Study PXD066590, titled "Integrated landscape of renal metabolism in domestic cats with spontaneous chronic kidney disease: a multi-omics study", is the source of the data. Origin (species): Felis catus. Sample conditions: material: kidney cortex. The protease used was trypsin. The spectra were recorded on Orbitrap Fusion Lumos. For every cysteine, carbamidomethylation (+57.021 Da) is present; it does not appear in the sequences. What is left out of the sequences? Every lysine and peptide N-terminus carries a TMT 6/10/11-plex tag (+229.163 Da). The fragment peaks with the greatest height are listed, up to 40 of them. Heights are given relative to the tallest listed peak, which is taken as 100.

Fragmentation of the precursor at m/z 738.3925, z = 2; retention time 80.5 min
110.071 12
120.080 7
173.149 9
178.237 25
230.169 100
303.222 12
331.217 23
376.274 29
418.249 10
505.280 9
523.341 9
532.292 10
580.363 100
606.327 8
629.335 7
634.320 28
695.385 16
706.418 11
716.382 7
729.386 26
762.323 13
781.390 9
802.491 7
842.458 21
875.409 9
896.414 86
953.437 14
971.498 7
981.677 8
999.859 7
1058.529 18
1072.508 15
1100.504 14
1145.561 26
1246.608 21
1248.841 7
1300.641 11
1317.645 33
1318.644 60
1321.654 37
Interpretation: TSSEFDGFK
Probability: 99%
Other contenders: -
Modifications: only the fixed ones
Elemental formula: C61[13C]8H104N12[15N]2O21
Intensity explained: 67%
Bonds covered: 8 of 8
Source protein: Sterol carrier protein 2 (SCP2, A0ABI7ZBT2)
Protein's organism: Felis catus
Observed mass: 1474.770 Da
Annotation:
  120.080 immonium F
  230.169 whole tag
  303.222 a1
  331.217 b1
  376.274 y1
  418.249 b2
  505.280 b3
  523.341 y2
  580.363 y3
  606.327 a4
  634.320 b4
  695.385 y4
  729.386 p-H2O^2+
  781.390 b5
  842.458 y5
  896.414 b6
  953.437 b7
  971.498 y6
  1058.529 y7
  1072.508 a8
  1100.504 b8
  1145.561 y8